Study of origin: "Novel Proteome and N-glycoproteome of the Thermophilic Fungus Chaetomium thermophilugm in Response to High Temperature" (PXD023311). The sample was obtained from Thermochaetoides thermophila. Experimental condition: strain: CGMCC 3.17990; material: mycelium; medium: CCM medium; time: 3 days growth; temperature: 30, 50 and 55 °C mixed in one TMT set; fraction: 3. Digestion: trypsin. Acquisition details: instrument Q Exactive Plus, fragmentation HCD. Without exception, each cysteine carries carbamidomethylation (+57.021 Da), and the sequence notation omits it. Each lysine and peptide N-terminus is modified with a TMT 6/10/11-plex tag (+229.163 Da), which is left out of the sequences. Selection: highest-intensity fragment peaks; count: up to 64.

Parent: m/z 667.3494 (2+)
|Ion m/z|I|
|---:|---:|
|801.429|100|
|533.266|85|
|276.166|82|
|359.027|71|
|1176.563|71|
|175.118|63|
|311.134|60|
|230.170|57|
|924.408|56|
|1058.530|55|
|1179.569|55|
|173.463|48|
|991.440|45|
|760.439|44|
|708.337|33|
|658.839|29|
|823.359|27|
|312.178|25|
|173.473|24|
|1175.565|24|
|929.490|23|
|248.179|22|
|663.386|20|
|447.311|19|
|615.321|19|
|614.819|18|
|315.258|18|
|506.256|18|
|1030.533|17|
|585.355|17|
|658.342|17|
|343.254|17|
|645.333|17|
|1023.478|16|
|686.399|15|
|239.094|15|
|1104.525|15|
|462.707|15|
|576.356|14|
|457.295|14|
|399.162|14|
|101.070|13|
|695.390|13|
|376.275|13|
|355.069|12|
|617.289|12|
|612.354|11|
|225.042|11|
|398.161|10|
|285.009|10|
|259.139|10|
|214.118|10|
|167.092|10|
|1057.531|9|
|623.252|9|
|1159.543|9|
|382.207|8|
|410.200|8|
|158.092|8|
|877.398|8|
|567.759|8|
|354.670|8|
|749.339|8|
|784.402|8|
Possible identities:
1. LNQTDQETR (confidence 0.99)
Molecular formula: C51[13C]4H93N16[15N]O21
Calculated monoisotopic mass: 1332.6836 Da
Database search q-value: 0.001
Measured neutral mass: 1332.684 Da
Assignments:
b5: 801.43
y4: 533.27
y2: 276.17
y1: 175.12
intact tag: 230.17
b7: 1058.53
y8: 991.44
prec-NH3++: 658.84
b6: 929.49
a1: 315.26
a7: 1030.53
b3: 585.36
prec-H2O++: 658.34
b1: 343.25
b4: 686.40
b2: 457.30
immonium Q: 101.07
y2-NH3: 259.14
y1-NH3: 158.09
y7: 877.40
y6: 749.34
b5-NH3: 784.40